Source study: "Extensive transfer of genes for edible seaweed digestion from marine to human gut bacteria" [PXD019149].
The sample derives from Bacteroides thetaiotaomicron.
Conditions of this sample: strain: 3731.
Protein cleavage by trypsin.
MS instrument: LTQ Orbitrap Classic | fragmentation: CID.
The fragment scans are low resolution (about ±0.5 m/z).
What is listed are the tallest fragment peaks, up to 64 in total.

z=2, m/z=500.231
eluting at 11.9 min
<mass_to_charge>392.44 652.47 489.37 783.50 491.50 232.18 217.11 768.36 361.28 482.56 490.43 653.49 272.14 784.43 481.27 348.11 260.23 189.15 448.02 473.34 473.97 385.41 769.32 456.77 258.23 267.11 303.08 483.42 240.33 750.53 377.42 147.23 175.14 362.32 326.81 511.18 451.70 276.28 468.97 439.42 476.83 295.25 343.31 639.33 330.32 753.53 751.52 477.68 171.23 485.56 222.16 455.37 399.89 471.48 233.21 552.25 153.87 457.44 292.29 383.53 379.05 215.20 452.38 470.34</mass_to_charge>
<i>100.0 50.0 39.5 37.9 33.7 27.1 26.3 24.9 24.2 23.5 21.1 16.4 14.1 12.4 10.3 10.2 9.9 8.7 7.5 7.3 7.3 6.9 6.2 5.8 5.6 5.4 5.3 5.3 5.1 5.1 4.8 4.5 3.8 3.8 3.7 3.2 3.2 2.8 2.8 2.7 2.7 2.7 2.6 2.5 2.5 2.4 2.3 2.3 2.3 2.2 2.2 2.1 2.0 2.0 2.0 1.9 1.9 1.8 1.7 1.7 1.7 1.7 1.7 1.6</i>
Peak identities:
  175.14 y1
  189.15 a2
  217.11 b2
  232.18 y2
  343.31 y3-H2O
  348.11 b3
  361.28 y3
  362.32 y3 iso1
  392.44 y6 2+
  456.77 y7 2+
  489.37 y4
  491.50 prec-H2O 2+
  511.18 b4
  639.33 b5
  652.47 y5
  653.49 y5 iso1
  768.36 b6
  769.32 b6 iso1
  783.50 y6
  784.43 y6 iso1
Interpretation: SEMYKEGR 99%
Molecular formula: C41H66N12O15S
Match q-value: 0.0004
Protein's organism: Bacteroides thetaiotaomicron
Precursor neutral mass: 998.447 Da